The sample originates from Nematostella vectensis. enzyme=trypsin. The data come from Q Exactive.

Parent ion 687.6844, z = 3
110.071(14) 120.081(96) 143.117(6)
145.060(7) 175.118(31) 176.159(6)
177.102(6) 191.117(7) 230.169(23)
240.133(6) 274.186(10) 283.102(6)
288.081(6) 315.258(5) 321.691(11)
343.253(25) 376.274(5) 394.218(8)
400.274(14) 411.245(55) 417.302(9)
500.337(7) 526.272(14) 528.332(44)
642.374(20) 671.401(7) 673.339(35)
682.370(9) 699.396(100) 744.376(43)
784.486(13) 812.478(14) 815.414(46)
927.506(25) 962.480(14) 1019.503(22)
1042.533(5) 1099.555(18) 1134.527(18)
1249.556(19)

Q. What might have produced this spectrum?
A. [TMT6plex]-LGQNGLDN[Deamidated]GFAAFDHVR
Confidence in the match: high

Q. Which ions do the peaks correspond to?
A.
b5 699.396
immonium F 120.081
y3 411.245
y7 815.414
b3 528.332
y6 744.376
y5 673.339
y1 175.118
b7 927.506
b1 343.253
cleaved tag 230.169
y9 1019.503
b4 642.374
y11 1249.556
b9 1099.555
y10 1134.527
y8 962.480
y4 526.272
immonium H 110.071
b2 400.274
b6 812.478
a6 784.486
y2 274.186
b5-NH3 682.370
y3-NH3 394.218
a5 671.401
a3 500.337
internal DN[Deamidated]G 288.081
a1 315.258
b8 1042.533

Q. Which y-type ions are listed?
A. y1, y2, y3, y4, y5, y6, y7, y8, y9, y10 and y11.